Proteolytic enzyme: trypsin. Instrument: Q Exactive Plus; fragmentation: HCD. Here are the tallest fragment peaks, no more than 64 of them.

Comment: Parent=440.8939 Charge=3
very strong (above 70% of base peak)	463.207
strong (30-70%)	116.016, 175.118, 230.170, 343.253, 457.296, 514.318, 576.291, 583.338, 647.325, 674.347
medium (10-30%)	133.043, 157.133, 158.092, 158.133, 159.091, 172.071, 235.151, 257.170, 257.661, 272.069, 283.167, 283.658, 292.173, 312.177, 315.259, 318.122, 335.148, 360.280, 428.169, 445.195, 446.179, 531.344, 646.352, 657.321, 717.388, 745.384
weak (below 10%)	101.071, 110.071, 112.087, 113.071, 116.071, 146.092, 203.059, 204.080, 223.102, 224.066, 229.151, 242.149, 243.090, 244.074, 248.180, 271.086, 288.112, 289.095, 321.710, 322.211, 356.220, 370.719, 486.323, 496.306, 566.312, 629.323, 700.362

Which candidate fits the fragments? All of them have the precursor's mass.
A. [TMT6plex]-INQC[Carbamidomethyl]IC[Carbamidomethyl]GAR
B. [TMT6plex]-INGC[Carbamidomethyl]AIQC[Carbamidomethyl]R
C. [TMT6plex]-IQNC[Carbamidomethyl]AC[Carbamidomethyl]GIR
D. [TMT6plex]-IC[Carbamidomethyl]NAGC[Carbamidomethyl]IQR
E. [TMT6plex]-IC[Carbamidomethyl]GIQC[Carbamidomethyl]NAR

B: [TMT6plex]-INGC[Carbamidomethyl]AIQC[Carbamidomethyl]R.

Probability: 0.99
Fragment matches: {"101.071": "Imm-Q", "112.087": "Imm-R-NH3", "133.043": "Imm-C(cam)", "158.092": "y1-NH3", "172.071": "internal NG", "175.118": "y1", "230.170": "whole tag", "242.149": "internal IQ", "289.095": "internal QC[Carbamidomethyl]", "315.259": "a1", "318.122": "y2-NH3", "335.148": "y2", "343.253": "b1", "445.195": "y3-H2O", "446.179": "y3-NH3", "457.296": "b2", "463.207": "y3", "486.323": "a3", "496.306": "b3-H2O", "514.318": "b3", "576.291": "y4", "646.352": "a4", "647.325": "y5", "657.321": "b4-NH3", "674.347": "b4", "717.388": "a5", "745.384": "b5"}